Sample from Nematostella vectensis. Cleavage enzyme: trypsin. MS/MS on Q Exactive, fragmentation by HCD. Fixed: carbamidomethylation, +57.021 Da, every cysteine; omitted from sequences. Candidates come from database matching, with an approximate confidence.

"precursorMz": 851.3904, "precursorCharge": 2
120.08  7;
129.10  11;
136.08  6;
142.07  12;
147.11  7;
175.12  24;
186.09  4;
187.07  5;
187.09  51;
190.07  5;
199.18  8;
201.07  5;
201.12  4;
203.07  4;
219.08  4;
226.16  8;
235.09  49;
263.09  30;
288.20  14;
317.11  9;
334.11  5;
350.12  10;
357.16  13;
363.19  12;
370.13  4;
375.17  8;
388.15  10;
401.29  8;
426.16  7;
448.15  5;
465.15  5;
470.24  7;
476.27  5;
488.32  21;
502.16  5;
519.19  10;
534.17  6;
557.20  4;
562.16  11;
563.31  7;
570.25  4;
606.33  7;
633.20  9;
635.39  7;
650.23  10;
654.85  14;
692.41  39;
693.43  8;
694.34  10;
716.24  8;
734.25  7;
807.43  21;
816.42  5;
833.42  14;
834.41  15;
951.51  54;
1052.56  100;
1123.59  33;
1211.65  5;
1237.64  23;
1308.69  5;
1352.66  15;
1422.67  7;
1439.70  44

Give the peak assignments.
| m/z | ion |
|---|---|
| 120.08 | imm F |
| 175.12 | y1 |
| 186.09 | int NA |
| 201.07 | int MS-H2O |
| 201.12 | int TV |
| 203.07 | int SD |
| 219.08 | int MS |
| 235.09 | a2 |
| 263.09 | b2 |
| 288.20 | y2 |
| 317.11 | int SDN |
| 334.11 | int MSD |
| 350.12 | b3 |
| 388.15 | int SDNA |
| 401.29 | y3 |
| 448.15 | int MSDN |
| 465.15 | b4 |
| 488.32 | y4 |
| 562.16 | b5-NH3 |
| 633.20 | b6-NH3 |
| 635.39 | y5 |
| 650.23 | b6 |
| 692.41 | y6 |
| 734.25 | b7-NH3 |
| 951.51 | y8 |
| 1052.56 | y9 |
| 1123.59 | y10 |
| 1237.64 | y11 |
| 1352.66 | y12 |
| 1422.67 | y13-NH3 |
| 1439.70 | y13 |

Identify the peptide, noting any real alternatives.
MMSDNATVCGFSILR
Confidence: confident
Also possible: none found

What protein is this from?
Enoyl reductase (ER) domain-containing protein (NEMVEDRAFT_v1g86996, A7RMP3), residues 312 to 326.

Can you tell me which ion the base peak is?
Peak at m/z 1052.56, assigned y9: the last 9 residues (TVCGFSILR), charge 1+.

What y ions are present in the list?
y1, y2, y3, y4, y5, y6, y8, y9, y10, y11, y12 and y13.

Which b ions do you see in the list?
b2, b3, b4 and b6.